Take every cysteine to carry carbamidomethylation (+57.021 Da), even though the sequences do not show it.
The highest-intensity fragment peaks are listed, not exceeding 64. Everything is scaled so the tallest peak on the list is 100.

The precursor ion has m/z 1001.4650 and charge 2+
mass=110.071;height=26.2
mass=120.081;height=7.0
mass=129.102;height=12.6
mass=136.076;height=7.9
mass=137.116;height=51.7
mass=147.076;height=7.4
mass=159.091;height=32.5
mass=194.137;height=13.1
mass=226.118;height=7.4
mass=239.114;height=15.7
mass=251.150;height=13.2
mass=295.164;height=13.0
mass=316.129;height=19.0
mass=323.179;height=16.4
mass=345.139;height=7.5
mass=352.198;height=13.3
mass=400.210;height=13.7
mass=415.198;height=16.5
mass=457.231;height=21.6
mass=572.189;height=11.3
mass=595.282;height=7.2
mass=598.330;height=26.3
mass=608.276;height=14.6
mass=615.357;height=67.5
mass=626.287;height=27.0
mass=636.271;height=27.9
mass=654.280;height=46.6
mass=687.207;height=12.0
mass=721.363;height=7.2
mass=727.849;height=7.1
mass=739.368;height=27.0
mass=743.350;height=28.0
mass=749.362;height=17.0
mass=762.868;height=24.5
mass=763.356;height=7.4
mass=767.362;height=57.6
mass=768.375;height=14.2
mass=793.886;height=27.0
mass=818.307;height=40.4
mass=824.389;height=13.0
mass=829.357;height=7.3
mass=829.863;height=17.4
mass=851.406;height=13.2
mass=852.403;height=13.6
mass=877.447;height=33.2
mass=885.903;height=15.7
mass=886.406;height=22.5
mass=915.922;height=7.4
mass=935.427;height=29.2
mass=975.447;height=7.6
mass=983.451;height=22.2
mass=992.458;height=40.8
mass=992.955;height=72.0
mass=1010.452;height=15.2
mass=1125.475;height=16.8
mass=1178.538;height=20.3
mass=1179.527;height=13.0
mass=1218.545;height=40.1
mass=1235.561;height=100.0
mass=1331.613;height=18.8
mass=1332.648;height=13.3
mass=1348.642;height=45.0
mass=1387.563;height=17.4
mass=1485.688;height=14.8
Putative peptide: ATAGDTHLGGEDFDNRLVN
Posterior probability: 0.99
Elemental formula: C83H128N26O32
Precursor mass error: -1.7 ppm
Bonds covered: 12 of 18
Peak annotations: Imm-H 110.071, Imm-F 120.081, b3-H2O 226.118, internal TH 239.114, internal HL 251.150, internal TAGD 345.139, internal THL 352.198, y5-NH3 598.330, y5 615.357, a7 626.287, b7-H2O 636.271, b7 654.280, a8 739.368, y13^2 743.350, b8-H2O 749.362, b8 767.362, y14^2 793.886, b9 824.389, b16^2 829.357, y15^2 851.406, y7 877.447, b17^2 885.903, b17^2+i 886.406, b18^2 935.427, y8-NH3 975.447, parent-H2O^2 992.458, parent-NH3^2 992.955, b11 1010.452, b12 1125.475, y10 1178.538, y11-NH3 1218.545, y11 1235.561, y12-NH3 1331.613, y12 1348.642, b14 1387.563, y13 1485.688

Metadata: The analysed material came from Homo sapiens. The sample: material: cell lysate; method: SILAC, Q Exactive; silac pair: MCF-10A vs MCF-7. The peptide ions were fragmented by HCD.